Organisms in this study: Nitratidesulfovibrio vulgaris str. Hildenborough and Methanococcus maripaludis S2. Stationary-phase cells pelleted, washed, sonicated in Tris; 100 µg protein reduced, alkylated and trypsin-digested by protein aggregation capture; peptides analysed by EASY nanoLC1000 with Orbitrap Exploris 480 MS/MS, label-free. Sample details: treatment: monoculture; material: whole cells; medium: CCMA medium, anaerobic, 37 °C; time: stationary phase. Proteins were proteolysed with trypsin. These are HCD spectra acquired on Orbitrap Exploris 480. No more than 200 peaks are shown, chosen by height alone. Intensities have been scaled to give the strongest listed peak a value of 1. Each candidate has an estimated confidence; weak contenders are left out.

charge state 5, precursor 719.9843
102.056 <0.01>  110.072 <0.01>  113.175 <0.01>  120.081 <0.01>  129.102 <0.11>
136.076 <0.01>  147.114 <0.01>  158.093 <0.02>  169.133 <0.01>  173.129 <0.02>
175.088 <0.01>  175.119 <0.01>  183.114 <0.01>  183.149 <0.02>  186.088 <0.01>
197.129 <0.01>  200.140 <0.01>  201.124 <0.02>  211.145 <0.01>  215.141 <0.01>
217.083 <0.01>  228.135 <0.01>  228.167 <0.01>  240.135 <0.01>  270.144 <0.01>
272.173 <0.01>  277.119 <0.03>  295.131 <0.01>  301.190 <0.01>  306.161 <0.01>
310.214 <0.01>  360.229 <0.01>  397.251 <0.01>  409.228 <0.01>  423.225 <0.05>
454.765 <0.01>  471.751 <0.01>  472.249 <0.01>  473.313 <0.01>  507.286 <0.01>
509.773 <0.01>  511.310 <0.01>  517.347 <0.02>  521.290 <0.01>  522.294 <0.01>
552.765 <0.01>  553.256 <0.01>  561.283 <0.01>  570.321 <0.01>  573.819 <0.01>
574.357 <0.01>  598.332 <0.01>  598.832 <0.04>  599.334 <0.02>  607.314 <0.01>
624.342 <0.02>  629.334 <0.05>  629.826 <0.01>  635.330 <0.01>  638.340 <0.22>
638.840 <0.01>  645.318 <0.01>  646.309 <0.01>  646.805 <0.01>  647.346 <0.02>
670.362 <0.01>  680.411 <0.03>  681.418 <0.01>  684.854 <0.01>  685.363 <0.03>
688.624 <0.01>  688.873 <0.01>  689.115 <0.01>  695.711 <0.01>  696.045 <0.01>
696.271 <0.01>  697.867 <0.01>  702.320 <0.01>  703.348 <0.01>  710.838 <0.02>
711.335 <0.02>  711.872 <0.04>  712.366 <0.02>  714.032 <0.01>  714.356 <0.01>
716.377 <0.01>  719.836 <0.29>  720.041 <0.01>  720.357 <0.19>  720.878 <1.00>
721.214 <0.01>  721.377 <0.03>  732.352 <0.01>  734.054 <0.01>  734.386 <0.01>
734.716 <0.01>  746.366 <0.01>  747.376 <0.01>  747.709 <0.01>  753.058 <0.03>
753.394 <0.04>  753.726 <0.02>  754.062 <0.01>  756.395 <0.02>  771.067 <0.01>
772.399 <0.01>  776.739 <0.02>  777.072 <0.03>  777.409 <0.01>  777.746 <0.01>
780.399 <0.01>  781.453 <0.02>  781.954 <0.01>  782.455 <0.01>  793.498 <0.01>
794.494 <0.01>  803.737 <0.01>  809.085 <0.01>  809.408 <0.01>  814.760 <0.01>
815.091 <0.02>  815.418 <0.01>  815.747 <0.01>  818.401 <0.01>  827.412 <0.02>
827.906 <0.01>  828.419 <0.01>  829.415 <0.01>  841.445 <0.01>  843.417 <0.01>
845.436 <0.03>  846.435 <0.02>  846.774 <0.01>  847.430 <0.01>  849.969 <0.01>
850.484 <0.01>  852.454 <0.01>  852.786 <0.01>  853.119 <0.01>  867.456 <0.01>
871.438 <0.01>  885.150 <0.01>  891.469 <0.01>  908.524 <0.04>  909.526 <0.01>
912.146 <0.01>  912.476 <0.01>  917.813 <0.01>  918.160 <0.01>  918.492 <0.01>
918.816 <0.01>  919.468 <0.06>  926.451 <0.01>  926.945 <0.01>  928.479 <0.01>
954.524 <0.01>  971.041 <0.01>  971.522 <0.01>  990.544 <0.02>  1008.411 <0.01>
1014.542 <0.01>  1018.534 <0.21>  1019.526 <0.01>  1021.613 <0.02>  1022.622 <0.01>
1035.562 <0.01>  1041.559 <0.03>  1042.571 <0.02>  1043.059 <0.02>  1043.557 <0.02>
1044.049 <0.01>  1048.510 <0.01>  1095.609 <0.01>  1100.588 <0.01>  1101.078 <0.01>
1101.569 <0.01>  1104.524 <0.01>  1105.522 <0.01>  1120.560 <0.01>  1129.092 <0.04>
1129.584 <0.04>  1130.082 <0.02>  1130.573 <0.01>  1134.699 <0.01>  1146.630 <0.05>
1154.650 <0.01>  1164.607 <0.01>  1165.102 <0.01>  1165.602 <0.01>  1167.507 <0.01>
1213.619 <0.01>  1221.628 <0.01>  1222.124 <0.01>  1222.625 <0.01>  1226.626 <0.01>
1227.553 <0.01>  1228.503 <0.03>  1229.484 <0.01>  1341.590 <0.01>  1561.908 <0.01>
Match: LSSENSKVPVINAGDGSNQHPTQTLLDLYTIKR, probability 99%
Share of listed intensity explained: 26%
Bonds covered: 21 of 32
Source protein: Aspartate carbamoyltransferase catalytic subunit (pyrB, Q6LWQ0)
Position in protein: 112-144
Measured neutral mass: 3594.885 Da
Residues the ladder does not order: L1-S2, S3-K7, N18-Q19, P21-T24, T30-K32
Peak assignments: y1 (175.119), y4 (517.347), y5 (680.411), y6 (793.498), y6(2+) (397.251), y7 (908.524), y7(2+) (454.765), y8 (1021.613), y8(2+) (511.310), y9 (1134.699), y13 (1561.908), y13(2+) (781.453), y14(2+) (849.969), y16(2+) (971.041), y17(2+) (1014.542), y18(2+) (1043.059), y18(3+) (695.711), y19(2+) (1100.588), y19(3+) (734.054), y20(2+) (1129.092), y20(3+) (753.058), y21(2+) (1164.607), y21(3+) (776.739), y22(2+) (1221.628), y22(3+) (814.760), y23(3+) (852.454), y25(3+) (917.813), b2 (201.124), b7 (746.366), b8 (845.436), b8(2+) (423.225), b9(2+) (471.751), b10 (1041.559), b10(2+) (521.290), b11 (1154.650), b13(2+) (670.362), b15(2+) (756.395), y1-NH3 (158.093), y3-NH3(2+) (200.140), y20-NH3(2+) (1120.560), b2-H2O (183.114), b3-H2O (270.144), b8-H2O (827.412), b15-H2O(2+) (747.376), a2 (173.129), p-H2O(5+) (716.377), internal PVI (310.214), immonium E (102.056), immonium H (110.072), immonium Y (136.076), b9(2+)+i (472.249), y5+i (681.418), y18(3+)+i (696.045), y19(3+)+i (734.386), y19(3+)+2i (734.716), y20(3+)+i (753.394), y20(3+)+2i (753.726), y20(3+)+3i (754.062), y21(3+)+i (777.072), y21(3+)+2i (777.409), y21(3+)+3i (777.746), y13(2+)+i (781.954), y13(2+)+2i (782.455), y22(3+)+i (815.091), b8-H2O+i (828.419), b8+i (846.435), y23(3+)+i (852.786), y23(3+)+2i (853.119), y7+i (909.526), y8+i (1022.622), b10+i (1042.571), y18(2+)+i (1043.557), y18(2+)+2i (1044.049), y20(2+)+i (1129.584), y20(2+)+2i (1130.082), y20(2+)+3i (1130.573), y21(2+)+i (1165.102), y21(2+)+2i (1165.602), y22(2+)+i (1222.124), y22(2+)+2i (1222.625)
Probable co-eluting peptide: NISRVDSFVKEF (2+, m/z 720.88): b2 (228.135), y2 (295.131), y4 (522.294), b6 (685.363), b7 (772.399), b8 (919.468), b9 (1018.534), b10 (1146.630), y10 (1213.619)